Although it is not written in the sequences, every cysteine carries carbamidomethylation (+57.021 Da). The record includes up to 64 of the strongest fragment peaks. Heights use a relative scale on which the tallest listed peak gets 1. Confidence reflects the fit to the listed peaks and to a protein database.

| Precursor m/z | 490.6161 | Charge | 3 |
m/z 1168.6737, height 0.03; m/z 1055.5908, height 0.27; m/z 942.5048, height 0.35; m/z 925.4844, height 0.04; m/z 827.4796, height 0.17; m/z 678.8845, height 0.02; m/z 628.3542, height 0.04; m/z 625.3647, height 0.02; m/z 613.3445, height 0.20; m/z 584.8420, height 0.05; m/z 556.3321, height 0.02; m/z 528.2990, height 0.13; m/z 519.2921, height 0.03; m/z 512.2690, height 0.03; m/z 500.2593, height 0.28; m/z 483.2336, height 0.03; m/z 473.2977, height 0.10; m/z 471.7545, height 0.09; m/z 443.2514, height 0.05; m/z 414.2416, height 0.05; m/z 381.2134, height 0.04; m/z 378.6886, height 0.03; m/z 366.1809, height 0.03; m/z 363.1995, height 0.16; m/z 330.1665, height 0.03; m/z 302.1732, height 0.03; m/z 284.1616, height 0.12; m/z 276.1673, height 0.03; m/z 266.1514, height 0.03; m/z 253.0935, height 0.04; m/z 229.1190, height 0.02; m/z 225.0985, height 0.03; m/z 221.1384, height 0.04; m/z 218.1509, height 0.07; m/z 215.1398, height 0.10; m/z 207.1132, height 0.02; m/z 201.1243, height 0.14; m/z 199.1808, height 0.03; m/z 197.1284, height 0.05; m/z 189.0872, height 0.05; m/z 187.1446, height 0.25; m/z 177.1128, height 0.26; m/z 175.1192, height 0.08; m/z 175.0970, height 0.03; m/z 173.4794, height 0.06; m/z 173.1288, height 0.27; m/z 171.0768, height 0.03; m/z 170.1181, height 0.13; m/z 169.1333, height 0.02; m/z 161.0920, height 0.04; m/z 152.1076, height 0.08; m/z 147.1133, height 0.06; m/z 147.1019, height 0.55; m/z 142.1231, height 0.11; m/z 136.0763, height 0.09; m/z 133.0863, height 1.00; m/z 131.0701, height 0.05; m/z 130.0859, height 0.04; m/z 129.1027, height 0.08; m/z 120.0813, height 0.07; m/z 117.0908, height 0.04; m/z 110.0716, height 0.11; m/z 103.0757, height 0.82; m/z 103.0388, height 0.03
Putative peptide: ITSLLDK(+86.04)LHSTR
Confidence in the match: 0.90
PTMs: hydroxyisobutyrylation on K7; Error: +1.0 ppm; Bond coverage: 11 of 11; From protein: Kalirin (Kalrn, A2CG49); Species: Mus musculus; Neutral mass: 1468.826 Da; Order taken from the database: none
Assigned peaks: 942.5048 = y7 | 500.2593 = y4 | 1055.5908 = y8 | 187.1446 = a2 | 613.3445 = y5 | 827.4796 = y6 | 363.1995 = y3 | 528.2990 = y8^2 | 284.1616 = b3-18 | 110.0716 = Imm-H | 215.1398 = b2 | 471.7545 = y7^2 | 175.1192 = y1 | 197.1284 = b2-18 | 414.2416 = y6^2 | 584.8420 = y9^2 | 443.2514 = internal LDK(+86.04) | 925.4844 = y7-17 | 628.3542 = y10^2 | 1168.6737 = y9 | 276.1673 = y2 | 483.2336 = y4-17 | 519.2921 = y8-18^2 | 302.1732 = b3 | 625.3647 = b6-18 | 678.8845 = y11^2

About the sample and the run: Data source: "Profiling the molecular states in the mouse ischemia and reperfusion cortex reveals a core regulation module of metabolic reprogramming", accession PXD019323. Material from Mus musculus was analysed. Proteins were proteolysed with trypsin. The peptide ions were fragmented by HCD; the mass spectrometer was Q Exactive Plus.